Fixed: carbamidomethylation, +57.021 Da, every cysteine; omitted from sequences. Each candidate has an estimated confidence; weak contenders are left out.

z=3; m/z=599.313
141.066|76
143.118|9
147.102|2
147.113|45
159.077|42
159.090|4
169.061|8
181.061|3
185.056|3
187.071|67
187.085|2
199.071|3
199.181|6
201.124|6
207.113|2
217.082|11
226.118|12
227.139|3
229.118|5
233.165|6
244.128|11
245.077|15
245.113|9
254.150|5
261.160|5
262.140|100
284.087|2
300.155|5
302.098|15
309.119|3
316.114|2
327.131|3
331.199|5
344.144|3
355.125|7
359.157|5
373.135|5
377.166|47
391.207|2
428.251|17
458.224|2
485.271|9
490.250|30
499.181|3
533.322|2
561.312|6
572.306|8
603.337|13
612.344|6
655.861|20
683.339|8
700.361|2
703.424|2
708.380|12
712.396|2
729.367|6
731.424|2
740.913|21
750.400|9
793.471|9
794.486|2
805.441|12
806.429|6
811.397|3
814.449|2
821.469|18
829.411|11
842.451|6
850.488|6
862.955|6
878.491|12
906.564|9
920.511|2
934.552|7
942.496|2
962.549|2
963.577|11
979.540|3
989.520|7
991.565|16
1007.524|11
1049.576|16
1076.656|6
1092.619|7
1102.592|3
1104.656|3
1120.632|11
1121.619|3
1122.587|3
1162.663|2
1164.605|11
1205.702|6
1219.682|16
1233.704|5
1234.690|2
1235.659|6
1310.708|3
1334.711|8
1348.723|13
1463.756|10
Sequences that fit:
#1 ADEGISFRGLFIIDDK (near certain)
Modified residues: none
Chemical formula: C81H126N20O26
Theoretical neutral mass: 1794.9152 Da
Intensity explained: 53%
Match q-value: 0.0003
Order not shown by the fragments: F7-R8, G9-L10
Fragment assignments: 147.11 (y1+); 262.14 (y2+); 377.17 (y3+); 490.25 (y4+); 603.34 (y5+); 750.40 (y6+); 920.51 (y8+); 612.34 (y10++); 1310.71 (y11+); 655.86 (y11++); 712.40 (y12++); 740.91 (y13++); 805.44 (y14++); 862.96 (y15++); 187.07 (b2+); 316.11 (b3+); 373.14 (b4+); 244.13 (y2-H2O+); 245.11 (y2-NH3+); 359.16 (y3-H2O+); 169.06 (b2-H2O+); 355.13 (b4-H2O+); 458.22 (b9-H2O++); 159.08 (a2+); 201.12 (int(IS)); 217.08 (int(DE-CO)); 229.12 (int(ID)); 233.17 (int(LF-CO)); 245.08 (int(DE)); 261.16 (int(LF)); 284.09 (int(DEG-H2O)); 300.16 (int(EGI)); 302.10 (int(DEG)); 344.14 (int(IDD)); 391.21 (int(SFR))

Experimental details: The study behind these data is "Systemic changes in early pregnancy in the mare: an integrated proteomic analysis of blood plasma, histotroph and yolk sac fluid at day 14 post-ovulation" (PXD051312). The sample was taken from Equus caballus. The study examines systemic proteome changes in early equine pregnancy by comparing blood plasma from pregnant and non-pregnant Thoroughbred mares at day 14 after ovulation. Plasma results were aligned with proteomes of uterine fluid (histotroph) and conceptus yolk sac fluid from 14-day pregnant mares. Digested with trypsin. Fragmentation type: HCD.